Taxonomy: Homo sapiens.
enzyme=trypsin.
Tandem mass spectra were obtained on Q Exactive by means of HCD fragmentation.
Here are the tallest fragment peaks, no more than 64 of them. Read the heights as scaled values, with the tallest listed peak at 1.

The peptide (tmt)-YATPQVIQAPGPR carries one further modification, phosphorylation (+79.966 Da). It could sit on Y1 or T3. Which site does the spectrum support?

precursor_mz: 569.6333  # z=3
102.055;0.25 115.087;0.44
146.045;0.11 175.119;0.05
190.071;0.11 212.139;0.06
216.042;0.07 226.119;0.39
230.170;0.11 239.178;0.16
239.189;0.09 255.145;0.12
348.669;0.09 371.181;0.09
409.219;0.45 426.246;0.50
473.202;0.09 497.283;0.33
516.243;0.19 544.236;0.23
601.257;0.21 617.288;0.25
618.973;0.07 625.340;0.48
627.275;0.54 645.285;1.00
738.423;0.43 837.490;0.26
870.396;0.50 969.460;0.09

It is on Y1, making the peptide (tmt)-Y(ph)ATPQVIQAPGPR. The ion evidence from b1 at 473.202 and b2 at 544.236 matches a modified Y1 and not a modification on T3.

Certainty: secure, 99%
Fragment annotation:
  175.119 y1
  216.042 imm(Y(ph))
  226.119 internal PQ
  230.170 whole tag
  255.145 y2-NH3
  409.219 y4-NH3
  426.246 y4
  473.202 b1
  497.283 y5
  516.243 a2
  544.236 b2
  617.288 a3
  625.340 y6
  627.275 b3-H2O
  645.285 b3
  738.423 y7
  837.490 y8
  870.396 b5
  969.460 b6